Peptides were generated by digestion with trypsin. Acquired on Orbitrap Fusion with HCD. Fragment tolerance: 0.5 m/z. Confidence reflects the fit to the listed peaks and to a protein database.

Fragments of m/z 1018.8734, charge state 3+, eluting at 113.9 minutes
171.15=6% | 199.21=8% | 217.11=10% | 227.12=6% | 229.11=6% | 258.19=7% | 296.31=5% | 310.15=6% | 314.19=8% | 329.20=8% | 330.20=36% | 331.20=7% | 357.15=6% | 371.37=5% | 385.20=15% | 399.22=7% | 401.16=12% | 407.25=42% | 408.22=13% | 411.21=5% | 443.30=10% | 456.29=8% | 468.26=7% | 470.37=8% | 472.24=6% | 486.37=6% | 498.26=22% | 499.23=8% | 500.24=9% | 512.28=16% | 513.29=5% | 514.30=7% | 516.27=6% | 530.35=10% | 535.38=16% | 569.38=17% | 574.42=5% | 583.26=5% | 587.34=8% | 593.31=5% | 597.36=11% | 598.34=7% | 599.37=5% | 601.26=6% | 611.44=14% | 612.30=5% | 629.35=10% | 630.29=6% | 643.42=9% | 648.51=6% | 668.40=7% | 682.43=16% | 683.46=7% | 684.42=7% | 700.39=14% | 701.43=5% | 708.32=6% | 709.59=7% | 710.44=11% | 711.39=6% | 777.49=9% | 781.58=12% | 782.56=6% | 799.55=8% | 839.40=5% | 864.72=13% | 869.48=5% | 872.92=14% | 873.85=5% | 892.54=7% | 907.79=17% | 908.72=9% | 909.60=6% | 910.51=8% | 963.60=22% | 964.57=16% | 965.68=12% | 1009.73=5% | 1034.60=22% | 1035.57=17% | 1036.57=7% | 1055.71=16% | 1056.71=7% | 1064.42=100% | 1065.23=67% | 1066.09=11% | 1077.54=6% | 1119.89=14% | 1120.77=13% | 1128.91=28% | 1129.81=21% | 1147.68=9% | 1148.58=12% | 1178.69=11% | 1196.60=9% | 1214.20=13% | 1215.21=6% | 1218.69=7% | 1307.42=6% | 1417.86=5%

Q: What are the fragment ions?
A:
199.21,b2-H2O
217.11,b2
310.15,y3
330.20,b3
407.25,y4
408.22,y4 isotope
443.30,b4
512.28,b5-H2O
513.29,b5-H2O isotope
530.35,b5
535.38,y5
574.42,y11^2+
611.44,b6-H2O
612.30,b6-H2O isotope
629.35,b6
630.29,b6 isotope
648.51,y6
682.43,b7-H2O
683.46,b7-H2O isotope
700.39,b7
701.43,b7 isotope
777.49,y7
781.58,b8-H2O
782.56,b8-H2O isotope
799.55,b8
907.79,y18^2+
963.60,y9
964.57,y9 isotope
1034.60,y10
1035.57,y10 isotope
1064.42,y21^2+
1128.91,y22^2+
1147.68,y11
1218.69,y12
1417.86,y14

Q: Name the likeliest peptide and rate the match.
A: TDLISVAVEPTDSPVIAQALAGEEIKPGPH
P(correct): 0.99

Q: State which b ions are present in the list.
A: b2, b3, b4, b5, b6, b7 and b8.

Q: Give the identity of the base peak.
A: The signal at m/z 1064.42 is annotated y21^2+: the last 21 residues (PTDSPVIAQALAGEEIKPGPH), charge 2+.